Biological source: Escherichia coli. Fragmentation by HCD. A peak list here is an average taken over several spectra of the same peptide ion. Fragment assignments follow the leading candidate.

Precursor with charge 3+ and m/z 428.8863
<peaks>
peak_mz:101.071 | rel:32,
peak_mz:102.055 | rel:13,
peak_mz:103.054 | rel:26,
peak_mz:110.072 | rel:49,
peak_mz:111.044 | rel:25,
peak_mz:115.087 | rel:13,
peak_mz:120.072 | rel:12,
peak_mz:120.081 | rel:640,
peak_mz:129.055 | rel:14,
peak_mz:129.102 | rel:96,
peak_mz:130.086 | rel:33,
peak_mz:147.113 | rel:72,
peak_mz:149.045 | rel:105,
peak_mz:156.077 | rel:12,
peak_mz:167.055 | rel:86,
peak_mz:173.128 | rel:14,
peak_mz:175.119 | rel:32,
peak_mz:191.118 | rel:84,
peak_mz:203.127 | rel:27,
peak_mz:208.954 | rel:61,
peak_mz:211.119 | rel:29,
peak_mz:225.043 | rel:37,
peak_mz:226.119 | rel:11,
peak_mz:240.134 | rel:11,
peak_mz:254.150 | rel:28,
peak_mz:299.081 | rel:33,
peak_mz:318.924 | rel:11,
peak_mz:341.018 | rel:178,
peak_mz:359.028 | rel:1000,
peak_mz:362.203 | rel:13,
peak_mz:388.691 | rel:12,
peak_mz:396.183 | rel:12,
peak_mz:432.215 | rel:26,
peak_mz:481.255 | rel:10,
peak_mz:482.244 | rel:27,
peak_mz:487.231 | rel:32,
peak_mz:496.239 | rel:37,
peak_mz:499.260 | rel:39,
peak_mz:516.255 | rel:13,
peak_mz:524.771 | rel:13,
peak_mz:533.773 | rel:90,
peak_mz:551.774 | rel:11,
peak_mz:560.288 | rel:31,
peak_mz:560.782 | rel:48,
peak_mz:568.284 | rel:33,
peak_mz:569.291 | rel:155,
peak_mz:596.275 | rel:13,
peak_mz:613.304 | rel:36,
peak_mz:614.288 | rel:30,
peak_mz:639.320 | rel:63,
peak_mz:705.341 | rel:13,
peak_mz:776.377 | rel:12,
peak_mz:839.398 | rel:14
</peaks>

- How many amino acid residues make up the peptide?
  The peptide is 11 residues long.

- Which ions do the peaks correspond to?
  147.11 [y1], 362.20 [y3], 499.26 [y4], 614.29 [y5], 839.40 [y7], 533.77 [y9++], 569.29 [y10++], 129.10 [y1-H2O], 130.09 [y1-NH3], 481.26 [y4-H2O], 596.28 [y5-H2O], 524.77 [y9-H2O++], 560.29 [y10-H2O++], 191.12 [a2], 101.07 [imm Q], 110.07 [imm H], 120.08 [imm F]

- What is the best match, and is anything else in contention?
  FAARPQDHSQK
P(correct): 99%
Close rivals: none

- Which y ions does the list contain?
  y1, y3, y4, y5, y7, y9 and y10.